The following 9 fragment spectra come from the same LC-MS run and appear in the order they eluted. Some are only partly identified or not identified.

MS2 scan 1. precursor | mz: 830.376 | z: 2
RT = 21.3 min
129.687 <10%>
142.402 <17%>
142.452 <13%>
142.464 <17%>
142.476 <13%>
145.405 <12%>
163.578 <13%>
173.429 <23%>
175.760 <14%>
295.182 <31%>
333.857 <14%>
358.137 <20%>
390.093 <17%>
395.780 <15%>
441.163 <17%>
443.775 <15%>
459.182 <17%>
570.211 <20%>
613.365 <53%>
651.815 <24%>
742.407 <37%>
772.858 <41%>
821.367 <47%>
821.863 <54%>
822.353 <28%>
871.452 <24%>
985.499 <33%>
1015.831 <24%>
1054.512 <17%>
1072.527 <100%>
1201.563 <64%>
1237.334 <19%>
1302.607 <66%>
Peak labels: y2 +NR(+6.02) = 295.182, y5 +GK(+4.03)E = 613.365, y6 +E = 742.407, y7 +E = 871.452, y8 +N = 985.499, y9 +S = 1072.527, y10 +E = 1201.563, y11 +T = 1302.607, y11++ = 651.815, y14++ +GGQ = 772.858, b4 = 358.137, b5 +T = 459.182, y9-H2O = 1054.512, b6-H2O = 570.211, parent-H2O++ = 821.367, parent-NH3++ = 821.863
Candidate: DGGQTESNEEGK(+4.03)ENR(+6.02)
Reliability: 99%

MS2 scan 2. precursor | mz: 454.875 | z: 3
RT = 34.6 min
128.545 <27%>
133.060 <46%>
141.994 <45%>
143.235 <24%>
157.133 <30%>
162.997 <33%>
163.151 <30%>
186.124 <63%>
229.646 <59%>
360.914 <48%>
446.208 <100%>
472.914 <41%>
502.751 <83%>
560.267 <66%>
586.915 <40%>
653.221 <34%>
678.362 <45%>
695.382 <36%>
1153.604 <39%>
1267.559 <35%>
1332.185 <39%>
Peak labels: y3++ +R(+6.02)DR(+6.02) = 229.646, y7++ = 446.208, y8++ +L = 502.751, y9++ +D = 560.267
Candidate: DQDLASC(+57.02)DR(+6.02)DR(+6.02)
Reliability: 80%

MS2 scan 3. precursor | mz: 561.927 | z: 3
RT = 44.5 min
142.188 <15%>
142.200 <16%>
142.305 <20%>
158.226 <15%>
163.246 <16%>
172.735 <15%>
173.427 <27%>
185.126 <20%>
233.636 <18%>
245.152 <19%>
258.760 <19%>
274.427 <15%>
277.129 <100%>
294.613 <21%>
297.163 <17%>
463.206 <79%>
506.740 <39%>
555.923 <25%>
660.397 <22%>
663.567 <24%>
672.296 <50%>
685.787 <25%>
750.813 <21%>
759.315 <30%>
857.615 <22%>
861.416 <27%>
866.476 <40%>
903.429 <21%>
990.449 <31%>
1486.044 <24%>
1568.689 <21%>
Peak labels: y1 +R(+10.01) = 185.126, y3++ +R(+10.01)D = 233.636, y8++ = 506.740, y11++ +DQD = 685.787, b5 = 672.296, b2-NH3 = 297.163, parent-H2O+++ = 555.923
Candidate: FR(+10.01)DQDLASC(+57.02)DR(+10.01)DR(+10.01)
Reliability: 75%

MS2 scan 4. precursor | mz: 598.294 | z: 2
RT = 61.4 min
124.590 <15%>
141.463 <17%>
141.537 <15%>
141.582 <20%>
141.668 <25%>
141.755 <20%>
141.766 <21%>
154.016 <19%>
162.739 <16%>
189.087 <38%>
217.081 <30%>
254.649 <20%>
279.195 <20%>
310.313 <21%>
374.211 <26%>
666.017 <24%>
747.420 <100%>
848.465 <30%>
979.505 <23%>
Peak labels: y2 +QK(+4.03) = 279.195, y6 = 747.420, y6++ = 374.211, y7 +T = 848.465, y8 +M = 979.505, b2 +SE = 217.081, a2 = 189.087
Candidate: SEMTPEELQK(+4.03)
Reliability: 85%

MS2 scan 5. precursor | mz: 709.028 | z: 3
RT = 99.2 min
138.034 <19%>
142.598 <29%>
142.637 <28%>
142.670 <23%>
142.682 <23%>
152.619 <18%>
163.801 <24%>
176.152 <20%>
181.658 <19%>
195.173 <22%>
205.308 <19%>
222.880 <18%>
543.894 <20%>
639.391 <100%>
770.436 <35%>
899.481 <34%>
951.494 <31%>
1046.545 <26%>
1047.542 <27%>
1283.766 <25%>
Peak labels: y5 = 639.391, y6 +M = 770.436, y7 +E = 899.481, y8 +F = 1046.545, b8 = 951.494, y8 M+1 = 1047.542
Candidate: EK(+4.03)DR(+6.02)DPEAQFEMPYVVR(+6.02)
Reliability: 90%

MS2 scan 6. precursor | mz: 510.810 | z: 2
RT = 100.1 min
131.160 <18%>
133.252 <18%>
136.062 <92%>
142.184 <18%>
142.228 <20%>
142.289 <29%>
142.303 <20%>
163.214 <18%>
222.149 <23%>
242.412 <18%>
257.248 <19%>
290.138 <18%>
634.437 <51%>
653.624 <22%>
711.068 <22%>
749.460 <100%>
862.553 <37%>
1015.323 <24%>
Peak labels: y5 = 634.437, y6 +D = 749.460, y7 +L = 862.553
Candidate: GTLDLQVIR(+6.02)
Reliability: 80%

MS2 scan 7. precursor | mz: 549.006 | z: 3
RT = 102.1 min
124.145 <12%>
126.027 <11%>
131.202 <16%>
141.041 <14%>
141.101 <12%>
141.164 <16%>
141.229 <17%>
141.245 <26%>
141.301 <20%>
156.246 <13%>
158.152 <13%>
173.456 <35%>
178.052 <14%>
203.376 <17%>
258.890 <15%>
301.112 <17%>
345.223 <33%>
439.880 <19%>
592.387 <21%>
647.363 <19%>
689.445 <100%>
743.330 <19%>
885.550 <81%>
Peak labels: y5 = 592.387, y6 +P = 689.445, y6++ = 345.223, y8 +PV = 885.550, b6 = 647.363, int(DGQ) = 301.112
Candidate: TK(+4.03)DGQILPVPNVVVR(+6.02)
Reliability: 85%

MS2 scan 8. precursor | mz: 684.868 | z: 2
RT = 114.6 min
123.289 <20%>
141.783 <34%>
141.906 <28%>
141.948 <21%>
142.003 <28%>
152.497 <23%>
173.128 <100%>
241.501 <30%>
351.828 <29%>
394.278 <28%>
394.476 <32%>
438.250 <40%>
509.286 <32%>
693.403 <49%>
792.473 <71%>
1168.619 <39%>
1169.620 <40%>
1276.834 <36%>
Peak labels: y4 = 438.250, y5 +A = 509.286, y7 +AL = 693.403, y8 +V = 792.473, y11 +DNF = 1168.619, a2 = 173.128, y11 M+1 = 1169.620
Candidate: TVDNFVALATGEK(+4.03)
Reliability: 90%

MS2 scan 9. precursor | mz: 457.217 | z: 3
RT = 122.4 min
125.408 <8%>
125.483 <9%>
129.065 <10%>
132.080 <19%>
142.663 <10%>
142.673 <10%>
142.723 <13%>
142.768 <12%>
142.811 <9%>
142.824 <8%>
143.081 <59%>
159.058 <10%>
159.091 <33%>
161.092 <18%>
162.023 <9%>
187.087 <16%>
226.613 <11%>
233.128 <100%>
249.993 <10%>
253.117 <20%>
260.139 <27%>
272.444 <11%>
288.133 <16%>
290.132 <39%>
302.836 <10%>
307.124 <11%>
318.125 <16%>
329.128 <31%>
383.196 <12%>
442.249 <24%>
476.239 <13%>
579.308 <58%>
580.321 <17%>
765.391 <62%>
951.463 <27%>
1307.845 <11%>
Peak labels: y3 +NFR(+6.02) = 442.249, y4 +H = 579.308, y5 +W = 765.391, y5++ = 383.196, y6 +W = 951.463, y6++ = 476.239, b2 +TW = 288.133, a2 = 260.139, Imm-W = 159.091
Candidate: TWMWWHNFR(+6.02)
Reliability: 99%

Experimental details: Organism(s): Homo sapiens. Sample details: strain: HEK293T; material: cells; extract: FLAG pull-down of PP7-tagged RNA. The proteins had been digested by trypsin. MS2 spectra: HCD, acquired on Orbitrap Fusion.